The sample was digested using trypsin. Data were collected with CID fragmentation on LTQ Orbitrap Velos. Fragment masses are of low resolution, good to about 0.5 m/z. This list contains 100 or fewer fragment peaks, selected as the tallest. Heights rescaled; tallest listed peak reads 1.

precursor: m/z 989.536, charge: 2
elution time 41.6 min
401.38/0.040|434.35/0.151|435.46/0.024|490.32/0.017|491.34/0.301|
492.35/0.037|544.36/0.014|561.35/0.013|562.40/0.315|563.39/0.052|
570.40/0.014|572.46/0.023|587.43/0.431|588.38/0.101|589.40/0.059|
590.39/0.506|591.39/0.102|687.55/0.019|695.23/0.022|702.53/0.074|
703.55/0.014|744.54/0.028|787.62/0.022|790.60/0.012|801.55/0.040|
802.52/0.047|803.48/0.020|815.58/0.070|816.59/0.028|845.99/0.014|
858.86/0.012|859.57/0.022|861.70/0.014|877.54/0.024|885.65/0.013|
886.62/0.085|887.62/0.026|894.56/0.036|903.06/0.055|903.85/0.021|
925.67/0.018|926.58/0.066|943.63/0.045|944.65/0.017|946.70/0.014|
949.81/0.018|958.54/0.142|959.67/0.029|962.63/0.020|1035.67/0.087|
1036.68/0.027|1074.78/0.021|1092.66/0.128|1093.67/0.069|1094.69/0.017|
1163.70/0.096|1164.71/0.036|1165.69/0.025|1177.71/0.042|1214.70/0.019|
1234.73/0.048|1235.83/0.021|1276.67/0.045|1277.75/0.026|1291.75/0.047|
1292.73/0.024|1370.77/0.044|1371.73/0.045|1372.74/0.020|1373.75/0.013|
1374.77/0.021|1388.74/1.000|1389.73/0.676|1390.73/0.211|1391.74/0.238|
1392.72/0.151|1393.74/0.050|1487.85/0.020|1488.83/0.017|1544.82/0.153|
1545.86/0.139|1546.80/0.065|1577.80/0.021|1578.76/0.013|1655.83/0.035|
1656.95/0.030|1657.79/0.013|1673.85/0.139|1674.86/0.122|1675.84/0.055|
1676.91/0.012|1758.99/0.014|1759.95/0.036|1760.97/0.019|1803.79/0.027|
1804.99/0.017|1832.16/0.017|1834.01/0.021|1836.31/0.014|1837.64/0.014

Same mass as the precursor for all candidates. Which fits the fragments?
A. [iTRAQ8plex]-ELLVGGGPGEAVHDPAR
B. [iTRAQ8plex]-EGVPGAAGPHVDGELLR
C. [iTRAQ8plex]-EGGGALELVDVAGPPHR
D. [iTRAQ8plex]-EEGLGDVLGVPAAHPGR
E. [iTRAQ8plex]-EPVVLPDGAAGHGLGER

Option B, [iTRAQ8plex]-EGVPGAAGPHVDGELLR. Matched b and y ions stand at 5 for A, 28 for B, 9 for C, 7 for D and 4 for E.

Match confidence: 0.99
Annotation:
y14	1388.74
y14 13C	1389.73
b3	590.39
y5	587.43
a3	562.40
b2	491.34
b12	1391.74
y16	1544.82
b12 13C	1392.72
b1	434.35
y16 13C	1545.86
y10	1092.66
b3 13C	591.39
y5 13C	588.38
y11	1163.70
y9	1035.67
b7	886.62
y6	702.53
b6	815.58
y10 13C	1093.67
b8-NH3	926.58
y12	1234.73
y13	1291.75
b8	943.63
y14-NH3	1371.73
b11	1276.67
y14-H2O	1370.77
b10	1177.71
y3	401.38
y7	801.55
b2 13C	492.35
y11 13C	1164.71
b6 13C	816.59
b5	744.54
y9 13C	1036.68
b7 13C	887.62
b11 13C	1277.75
y13 13C	1292.73
b1 13C	435.46
b3-H2O	572.46
a6	787.62
b12-NH3	1374.77
y10-H2O	1074.78
b14	1577.80
y12 13C	1235.83
y14-NH3 13C	1372.74
b8 13C	944.65
y6 13C	703.55
b14 13C	1578.76